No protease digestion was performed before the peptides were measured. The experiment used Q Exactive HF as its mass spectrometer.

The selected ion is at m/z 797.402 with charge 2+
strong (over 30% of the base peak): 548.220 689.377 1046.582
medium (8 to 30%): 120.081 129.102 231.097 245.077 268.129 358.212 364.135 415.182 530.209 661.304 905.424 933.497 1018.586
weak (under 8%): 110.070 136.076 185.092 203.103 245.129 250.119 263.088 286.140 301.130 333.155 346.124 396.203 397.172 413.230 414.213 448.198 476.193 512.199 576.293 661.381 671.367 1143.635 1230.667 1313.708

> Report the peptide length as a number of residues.
It contains 13 residues.

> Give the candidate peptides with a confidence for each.
KFHYLPFLPSTED
Estimated probability: 99%
Runners-up: none

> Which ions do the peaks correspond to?
1046.582 b8
548.220 y5
689.377 b5
933.497 b7
905.424 y8
1018.586 a8
415.182 int. PSTE
231.097 int. TE
268.129 int. PST-H2O
245.077 y2-H2O
358.212 int. LPF
530.209 y5-H2O
661.304 y6
364.135 y3
120.081 immonium F
661.381 a5
346.124 y3-H2O
185.092 int. PS
1143.635 b9
576.293 b4
136.076 immonium Y
286.140 int. PST
414.213 int. HYL
110.070 immonium H
245.129 int. PF
263.088 y2
301.130 int. HY
203.103 int. TE-CO
413.230 b3
448.198 int. FHY
1313.708 b11-H2O
671.367 b5-H2O
1230.667 b10
396.203 b3-NH3

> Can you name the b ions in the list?
b3, b4, b5, b7, b8, b9 and b10.

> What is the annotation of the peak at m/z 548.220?
Ion y5 is the peak at m/z 548.220: the last 5 residues (PSTED), charge 1+.

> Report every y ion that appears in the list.
y2, y3, y5, y6 and y8.